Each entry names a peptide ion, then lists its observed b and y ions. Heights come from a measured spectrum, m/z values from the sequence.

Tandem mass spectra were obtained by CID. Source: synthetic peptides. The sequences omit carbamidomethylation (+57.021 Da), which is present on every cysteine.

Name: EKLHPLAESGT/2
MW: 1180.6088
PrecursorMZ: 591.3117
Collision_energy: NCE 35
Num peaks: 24
177.087 1 y2
258.145 2 b2
264.119 2 y3
371.229 5 b3
393.162 5 y4
395.235 2 b7^2
406.201 1 y8^2
459.756 2 b8^2
464.199 9 y5
503.272 8 b9^2
508.288 77 b4
526.790 3 y10^2
531.783 22 b10^2
577.283 3 y6
605.341 1 b5
674.336 100 y7
718.425 11 b6
789.462 13 b7
811.394 8 y8
918.504 16 b8
924.479 7 y9
1005.536 3 b9
1052.573 1 y10
1062.558 3 b10

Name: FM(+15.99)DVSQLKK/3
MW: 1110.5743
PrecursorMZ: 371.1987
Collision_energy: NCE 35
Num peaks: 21
138.108 1 y2^2
147.113 7 y1
194.650 2 y3^2
258.679 3 y4^2
275.208 11 y2
295.111 12 b2
302.195 10 y5^2
351.729 53 y6^2
388.292 19 y3
409.243 100 y7^2
410.138 52 b3
482.760 56 y8^2
483.242 38 b8^2
509.206 15 b4
516.350 9 y4
596.238 3 b5
603.382 20 y5
702.451 2 y6
724.297 3 b6
817.478 1 y7
837.381 2 b7

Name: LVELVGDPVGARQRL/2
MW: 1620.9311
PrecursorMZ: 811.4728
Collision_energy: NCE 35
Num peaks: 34
288.203 1 y2
342.202 4 b3
400.248 1 y7^2
416.262 1 y3
448.775 100 y8^2
455.286 5 b4
506.288 1 y9^2
534.799 1 y10^2
554.355 6 b5
572.363 1 y4
584.333 1 y11^2
603.846 1 b12^2
611.376 1 b6
640.875 8 y12^2
643.400 1 y5
700.421 1 y6
705.397 1 y13^2
726.403 16 b7
745.926 5 b14^2
754.931 36 y14^2
799.490 1 y7
823.456 1 b8
896.542 56 y8
922.524 1 b9
979.546 1 b10
1011.569 1 y9
1050.583 1 b11
1068.591 1 y10
1167.659 1 y11
1206.684 1 b12
1280.743 1 y12
1334.743 1 b13
1409.786 1 y13
1490.844 1 b14

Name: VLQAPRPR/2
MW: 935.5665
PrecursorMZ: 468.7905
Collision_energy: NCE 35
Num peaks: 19
175.119 50 y1
213.160 23 b2
263.166 29 y4^2
272.172 37 y2
298.685 31 y5^2
333.208 4 b6^2
341.218 53 b3
362.714 100 y6^2
381.735 7 b7^2
412.255 21 b4
419.256 79 y7^2
428.273 7 y3
509.308 13 b5
525.326 79 y4
596.363 59 y5
665.409 41 b6
724.421 56 y6
762.462 16 b7
837.505 2 y7

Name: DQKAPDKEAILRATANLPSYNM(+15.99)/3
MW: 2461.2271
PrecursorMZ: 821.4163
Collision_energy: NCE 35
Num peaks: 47
244.093 1 b2
280.096 3 y2
328.156 1 b6^2
372.188 1 b3
392.203 1 b7^2
443.159 3 y3
443.225 3 b4
492.243 1 b9^2
530.192 1 y4
540.278 1 b5
548.785 1 b10^2
605.327 1 b11^2
627.244 33 y5
627.301 33 y11^2
655.305 2 b6
683.378 3 b12^2
683.843 3 y12^2
718.896 2 b13^2
740.328 5 y6
740.385 5 y13^2
769.420 6 b14^2
783.400 3 b7
804.939 7 b15^2
840.425 1 y15^2
854.371 2 y7
861.960 13 b16^2
904.472 3 y16^2
912.442 1 b8
918.502 100 b17^2
925.408 2 y8
961.986 1 y17^2
967.029 5 b18^2
983.479 1 b9
1010.512 10 y18^2
1010.545 10 b19^2
1026.456 1 y9
1046.031 1 y19^2
1092.076 30 b20^2
1096.563 1 b10
1097.493 1 y10
1110.078 1 y20^2
1149.098 16 b21^2
1209.647 1 b11
1253.594 1 y11
1365.749 1 b12
1366.678 1 y12
1479.762 1 y13

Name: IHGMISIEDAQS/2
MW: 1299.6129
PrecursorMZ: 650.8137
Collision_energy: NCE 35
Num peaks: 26
234.108 5 y2
251.150 3 b2
305.146 2 y3
308.172 1 b3
320.168 1 b6^2
420.173 4 y4
439.212 5 b4
441.231 2 b8^2
498.745 18 b9^2
534.263 34 b10^2
549.215 12 y5
552.296 25 b5
594.272 4 y11^2
598.292 100 b11^2
639.328 5 b6
662.299 2 y6
749.331 9 y7
752.412 27 b7
862.415 3 y8
881.455 25 b8
993.456 1 y9
996.482 17 b9
1050.477 2 y10
1067.519 29 b10
1187.536 1 y11
1195.578 1 b11

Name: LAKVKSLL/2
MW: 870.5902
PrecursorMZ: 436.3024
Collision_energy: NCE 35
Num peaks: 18
132.102 5 y1
185.128 17 b2
245.186 4 y2
270.697 1 b5^2
313.223 8 b3
314.213 3 b6^2
332.218 2 y3
344.242 100 y6^2
370.755 37 b7^2
379.760 57 y7^2
412.292 25 b4
460.313 22 y4
540.387 11 b5
559.381 51 y5
627.419 14 b6
687.476 55 y6
740.503 20 b7
758.513 16 y7

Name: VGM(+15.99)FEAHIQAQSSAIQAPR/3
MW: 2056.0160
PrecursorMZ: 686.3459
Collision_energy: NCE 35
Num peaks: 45
236.137 1 y4^2
272.172 13 y2
292.679 2 y5^2
304.133 4 b3
328.198 3 y6^2
343.209 29 y3
371.714 2 y7^2
415.230 3 y8^2
451.201 4 b4
451.215 4 b8^2
471.267 61 y4
479.259 8 y9^2
514.778 8 y10^2
515.245 26 b9^2
550.763 15 b10^2
578.807 7 y11^2
580.244 12 b5
584.352 100 y5
614.793 69 b11^2
635.349 11 y12^2
651.281 9 b6
655.389 63 y6
658.309 68 b12^2
701.825 21 b13^2
703.879 14 y13^2
737.343 66 b14^2
739.397 20 y14^2
742.421 48 y7
788.340 5 b7
793.885 39 b15^2
803.918 26 y15^2
829.453 65 y8
877.453 50 y16^2
893.433 58 b17^2
901.424 10 b8
941.959 2 b18^2
957.511 13 y9
1028.548 14 y10
1029.482 32 b9
1100.519 16 b10
1156.607 1 y11
1228.578 7 b11
1269.691 1 y12
1315.610 1 b12
1473.679 1 b14

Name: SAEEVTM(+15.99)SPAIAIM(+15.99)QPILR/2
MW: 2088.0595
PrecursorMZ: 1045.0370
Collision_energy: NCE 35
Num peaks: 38
401.287 1 y3
417.162 4 b4
498.340 25 y4
516.230 5 b5
535.823 1 y9^2
571.342 1 y10^2
617.278 5 b6
619.868 1 y11^2
626.398 12 y5
663.384 1 y12^2
764.313 10 b7
773.434 35 y6
787.426 10 y14^2
836.960 5 y15^2
851.345 23 b8
886.518 37 y7
901.481 4 y16^2
948.398 2 b9
957.555 100 y8
966.002 2 y17^2
1001.521 5 y18^2
1019.435 7 b10
1070.639 14 y9
1132.519 39 b11
1141.676 3 y10
1203.556 16 b12
1238.729 64 y11
1316.640 13 b13
1325.761 37 y12
1463.676 8 b14
1472.796 9 y13
1573.844 20 y14
1591.734 13 b15
1672.912 1 y15
1688.787 1 b16
1801.871 2 b17
1801.955 2 y16
1914.955 5 b18

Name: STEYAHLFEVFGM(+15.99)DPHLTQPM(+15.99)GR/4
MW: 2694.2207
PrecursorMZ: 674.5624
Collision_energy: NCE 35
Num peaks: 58
232.140 1 y2
318.130 1 b3
345.148 1 b6^2
351.515 2 y9^3
353.171 1 y6^2
379.176 1 y3
389.857 1 y10^3
401.690 1 b7^2
409.713 1 y7^2
438.869 1 y11^3
457.876 2 y12^3
475.224 2 b8^2
476.229 6 y4
478.243 2 y8^2
481.193 1 b4
506.899 30 y13^3
526.769 61 y9^2
539.746 13 b9^2
539.922 13 y14^3
552.230 2 b5
584.282 5 y10^2
589.280 38 b10^2
604.287 4 y5
631.959 7 y16^3
657.800 18 y11^2
662.814 20 b11^2
664.305 4 b17^3
669.654 1 y17^3
686.311 91 y12^2
689.289 3 b6
691.325 3 b12^2
697.988 2 b18^3
705.335 2 y6
715.340 3 y18^3
739.019 10 y19^3
759.845 100 y13^2
764.842 1 b13^2
793.373 23 y20^3
802.373 2 b7
809.379 22 y14^2
822.356 16 b14^2
836.388 47 y21^3
870.070 4 y22^3
873.901 17 y15^2
939.412 1 b16^2
947.435 4 y16^2
949.441 4 b8
955.478 1 y8
1003.977 1 y17^2
1046.478 1 b18^2
1052.531 2 y9
1072.506 1 y18^2
1078.484 13 b9
1177.552 16 b10
1189.556 1 y20^2
1314.593 1 y11
1324.621 1 b11
1381.642 1 b12

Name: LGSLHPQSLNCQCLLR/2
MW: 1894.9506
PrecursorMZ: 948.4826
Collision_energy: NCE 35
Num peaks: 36
288.203 1 y2
371.229 1 b4
401.287 1 y3
410.719 1 b8^2
467.261 1 b9^2
508.288 22 b5
524.283 1 b10^2
561.318 1 y4
582.287 1 y9^2
605.341 1 b6
646.316 1 y10^2
668.327 1 b12^2
689.376 2 y5
694.842 9 y11^2
733.399 4 b7
748.343 1 b13^2
763.372 11 y12^2
820.431 5 b8
849.407 3 y6
861.427 1 b15^2
863.430 5 y14^2
891.941 3 y15^2
933.515 3 b9
963.450 8 y7
1047.558 2 b10
1076.534 4 y8
1163.566 10 y9
1207.589 1 b11
1291.625 5 y10
1335.647 1 b12
1388.677 100 y11
1495.678 1 b13
1525.736 3 y12
1608.762 1 b14
1638.820 1 y13
1721.846 2 b15

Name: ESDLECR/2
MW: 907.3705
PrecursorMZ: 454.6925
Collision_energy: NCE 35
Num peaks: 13
175.119 19 y1
217.082 2 b2
289.142 4 y4^2
332.109 13 b3
335.150 78 y2
346.655 12 y5^2
390.171 18 y6^2
464.192 100 y3
574.235 16 b5
577.276 16 y4
692.303 9 y5
734.266 4 b6
779.335 5 y6

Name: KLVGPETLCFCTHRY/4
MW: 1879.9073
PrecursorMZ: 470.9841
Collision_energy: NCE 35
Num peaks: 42
159.085 1 y3^3
171.131 1 b3^2
182.081 28 y1
238.124 1 y3^2
242.186 9 b2
246.111 1 y5^3
248.168 3 b5^2
295.134 6 y6^3
312.689 15 b6^2
338.182 3 y2
341.255 17 b3
363.213 13 b7^2
386.172 23 y8^3
398.276 24 b4
419.855 53 y9^3
442.198 31 y6^2
475.241 3 y3
495.220 5 y11^3
495.329 5 b5
499.771 5 b9^2
514.227 17 y12^3
515.251 7 b13^3
522.213 100 y7^2
547.250 7 y13^3
567.285 17 b14^3
573.305 16 b10^2
576.289 5 y4
578.755 63 y8^2
624.372 11 b6
629.279 70 y9^2
653.320 1 b11^2
693.800 3 y10^2
725.419 9 b7
736.320 1 y5
742.326 1 y11^2
772.373 1 b13^2
820.371 2 y13^2
838.503 1 b8
883.388 1 y6
998.534 1 b9
1043.419 1 y7
1156.503 1 y8

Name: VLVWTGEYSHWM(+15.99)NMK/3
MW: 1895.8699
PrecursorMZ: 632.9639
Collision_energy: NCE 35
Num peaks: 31
213.160 6 b2
270.119 1 y4^2
278.153 1 y2
312.228 3 b3
363.159 1 y5^2
392.196 1 y3
431.689 1 y6^2
475.205 1 y7^2
498.307 2 b4
539.232 1 y4
556.736 7 y8^2
599.355 2 b5
621.258 3 y9^2
649.768 11 y10^2
679.830 1 b11^2
700.292 15 y11^2
725.311 1 y5
753.348 1 b12^2
785.419 1 b7
793.332 46 y12^2
810.369 1 b13^2
842.866 100 y13^2
862.370 1 y6
875.889 1 b14^2
899.408 6 y14^2
948.483 1 b8
949.402 1 y7
1035.515 1 b9
1112.465 1 y8
1241.508 1 y9
1298.529 1 y10